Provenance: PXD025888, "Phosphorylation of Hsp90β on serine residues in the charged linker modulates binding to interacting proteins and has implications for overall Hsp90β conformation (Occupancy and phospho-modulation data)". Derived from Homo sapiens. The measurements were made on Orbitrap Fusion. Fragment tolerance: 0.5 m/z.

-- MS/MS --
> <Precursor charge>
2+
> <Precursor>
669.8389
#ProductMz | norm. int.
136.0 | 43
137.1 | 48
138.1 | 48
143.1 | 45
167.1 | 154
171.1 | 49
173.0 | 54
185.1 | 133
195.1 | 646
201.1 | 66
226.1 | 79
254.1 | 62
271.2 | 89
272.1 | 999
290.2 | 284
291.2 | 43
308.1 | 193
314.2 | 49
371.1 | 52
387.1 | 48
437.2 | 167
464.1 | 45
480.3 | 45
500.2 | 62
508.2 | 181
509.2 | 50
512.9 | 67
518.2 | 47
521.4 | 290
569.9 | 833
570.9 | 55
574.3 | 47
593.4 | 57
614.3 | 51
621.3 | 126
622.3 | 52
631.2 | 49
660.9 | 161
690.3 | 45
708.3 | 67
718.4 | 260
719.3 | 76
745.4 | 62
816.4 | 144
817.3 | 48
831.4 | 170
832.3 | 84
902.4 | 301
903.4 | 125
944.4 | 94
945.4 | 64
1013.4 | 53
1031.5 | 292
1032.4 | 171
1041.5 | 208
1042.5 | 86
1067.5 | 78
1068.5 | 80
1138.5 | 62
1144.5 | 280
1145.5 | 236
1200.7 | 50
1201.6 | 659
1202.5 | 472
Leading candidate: HGLEAISIMDSR[+10.0083] [99%]
Elemental formula: C49[13C]6H93N13[15N]4O19S
Calculated mass: 1337.6637 Da
Matched intensity: 71%
Backbone bonds with an ion: 11 of 11
Taxon: Homo sapiens
Measured neutral mass: 1337.663 Da
Marked peaks:
y1: 185.1
y2: 272.1
y3: 387.1
y4: 518.2
y5: 631.2
y6: 718.4
y7: 831.4
y8: 902.4
y9: 1031.5
y10: 1144.5
y11: 1201.6
b2: 195.1
b3: 308.1
b4: 437.2
b5: 508.2
b6: 621.3
b7: 708.3
b10: 1067.5
y2-H2O: 254.1
y4-H2O: 500.2
y5-NH3: 614.3
y9-H2O: 1013.4
b3-H2O: 290.2
b7-H2O: 690.3
a5: 480.3
a6: 593.4
a2 or y1-H2O: 167.1
precursor-H2O^2+: 660.9
b5 iso1: 509.2
b6 iso1: 622.3
y6 iso1: 719.3
y7 iso1: 832.3
y8 iso1: 903.4
y9 iso1: 1032.4
y10 iso1: 1145.5
y11 iso1: 1202.5